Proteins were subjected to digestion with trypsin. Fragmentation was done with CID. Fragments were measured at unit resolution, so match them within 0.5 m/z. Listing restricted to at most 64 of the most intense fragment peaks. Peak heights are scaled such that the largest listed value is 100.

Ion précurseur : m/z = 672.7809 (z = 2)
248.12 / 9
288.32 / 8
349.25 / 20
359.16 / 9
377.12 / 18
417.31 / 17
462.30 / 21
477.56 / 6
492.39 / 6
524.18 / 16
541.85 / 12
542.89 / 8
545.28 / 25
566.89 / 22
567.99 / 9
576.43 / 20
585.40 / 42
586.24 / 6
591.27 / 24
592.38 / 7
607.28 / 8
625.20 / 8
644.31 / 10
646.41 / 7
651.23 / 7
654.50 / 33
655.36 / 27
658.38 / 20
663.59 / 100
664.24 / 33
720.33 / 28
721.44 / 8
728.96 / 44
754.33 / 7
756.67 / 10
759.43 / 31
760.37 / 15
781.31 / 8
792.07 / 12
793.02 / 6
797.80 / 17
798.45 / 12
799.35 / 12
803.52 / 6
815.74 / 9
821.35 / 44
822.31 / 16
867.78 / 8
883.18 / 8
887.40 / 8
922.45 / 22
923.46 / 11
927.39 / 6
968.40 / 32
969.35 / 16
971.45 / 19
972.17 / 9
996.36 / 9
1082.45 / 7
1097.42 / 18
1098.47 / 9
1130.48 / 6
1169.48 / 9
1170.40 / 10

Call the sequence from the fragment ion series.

The neutral mass is 1343.547 Da for the 2+ precursor at m/z 672.7809.

y series, C-terminal end first, starting from the mass of water plus a proton (19.018):
y? 349.25: +330.23 = residues left unassigned
y? 462.30: +113.05 = L/I
y? 591.27: +128.97 = E
y? 720.33: +129.06 = E
y? 821.35: +101.02 = T
y? 968.40: +147.05 = F
y? 1097.42: +129.02 = E
Final y -> MH+: 247.13 = a gap, perhaps C(+57.02) + S

b ladder (N-terminus first), start = proton (1.007):
b2 248.12: +247.11 = a gap, perhaps C(+57.02) + S
b3 377.12: +129.00 = E
b4 524.18: +147.06 = F
b5 625.20: +101.02 = T
b6 754.33: +129.13 = E
b7 883.18: +128.85 = E
b8 996.36: +113.18 = L/I
b? 1170.40: +174.04 = maybe S + S
From the final b ion to the full peptide (MH+, water subtracted): 156.14 = R

That gives [247.11 Da]EFTEEL[174.04 Da]R; these steps do not settle the rest. Mass does not tell L from I, so L stands for either.

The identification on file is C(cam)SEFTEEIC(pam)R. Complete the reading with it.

Gap 247.11 -> C(cam)S (247.063)
Gap 174.04 -> C(pam) (174.046)
The whole peptide comes to 1343.549 Da, against 1343.547 measured.

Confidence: fairly confident
Matched peaks: b2 (248.12), y2 (349.25), b3-H2O (359.16), b3 (377.12), y3 (462.30), b4 (524.18), y4 (591.27), y4 isotope (592.38), b5-H2O (607.28), b5 (625.20), prec-H2O 2+ (663.59), y5 (720.33), y5 isotope (721.44), b6 (754.33), y6 (821.35), y6 isotope (822.31), b7 (883.18), y7 (968.40), y7 isotope (969.35), b8 (996.36), y8 (1097.42), y8 isotope (1098.47), b9 (1170.40)